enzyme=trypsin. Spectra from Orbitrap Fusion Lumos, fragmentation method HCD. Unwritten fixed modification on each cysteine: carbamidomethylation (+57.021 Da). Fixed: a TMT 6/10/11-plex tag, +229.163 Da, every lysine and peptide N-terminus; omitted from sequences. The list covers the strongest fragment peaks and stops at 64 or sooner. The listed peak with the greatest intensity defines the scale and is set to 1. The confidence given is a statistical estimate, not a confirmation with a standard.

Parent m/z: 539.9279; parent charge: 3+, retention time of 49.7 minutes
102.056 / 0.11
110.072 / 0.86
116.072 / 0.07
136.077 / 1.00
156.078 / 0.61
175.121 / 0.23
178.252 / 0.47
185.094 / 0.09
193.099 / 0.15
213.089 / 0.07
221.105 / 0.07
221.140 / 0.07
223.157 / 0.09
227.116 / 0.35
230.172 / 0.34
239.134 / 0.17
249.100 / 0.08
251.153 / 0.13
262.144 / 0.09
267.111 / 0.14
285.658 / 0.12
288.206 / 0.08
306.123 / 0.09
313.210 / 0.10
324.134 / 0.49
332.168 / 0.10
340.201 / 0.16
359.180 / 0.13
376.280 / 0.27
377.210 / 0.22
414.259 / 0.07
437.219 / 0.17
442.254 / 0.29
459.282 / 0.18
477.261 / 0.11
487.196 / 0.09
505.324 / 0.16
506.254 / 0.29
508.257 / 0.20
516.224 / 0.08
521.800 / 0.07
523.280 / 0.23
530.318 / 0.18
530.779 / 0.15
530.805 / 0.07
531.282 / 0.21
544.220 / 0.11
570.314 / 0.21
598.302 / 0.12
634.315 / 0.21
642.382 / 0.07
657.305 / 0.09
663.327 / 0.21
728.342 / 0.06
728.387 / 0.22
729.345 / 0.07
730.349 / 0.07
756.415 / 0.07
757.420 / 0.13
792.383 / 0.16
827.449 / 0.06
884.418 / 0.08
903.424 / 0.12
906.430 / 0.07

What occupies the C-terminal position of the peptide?
Histidine (H).

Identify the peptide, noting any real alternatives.
M(ox)EQTGYGEHIAH (very strong, 99%)

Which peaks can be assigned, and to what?
  102.056 immonium E
  110.072 immonium H
  136.077 immonium Y
  156.078 y1
  227.116 y2
  230.172 whole tag
  239.134 y4 2+
  306.123 internal GEH-H2O
  324.134 internal GEH
  332.168 y6 2+
  340.201 y3
  377.210 b1
  437.219 internal GEHI
  442.254 b2-CH4SO
  477.261 y4
  487.196 internal YGEH
  506.254 b2
  570.314 b3-CH4SO
  634.315 b3
  663.327 y6
  728.387 b5-CH4SO
  792.383 b5

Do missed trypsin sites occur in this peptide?
Missed sites: 0.

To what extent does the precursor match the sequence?
The error is +10.0 ppm, given a calculated m/z of 539.9225.

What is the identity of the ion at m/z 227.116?
The m/z 227.116 peak is y2, meaning the last 2 residues (AH), charge 1+.

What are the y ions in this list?
y1, y2, y3, y4 and y6.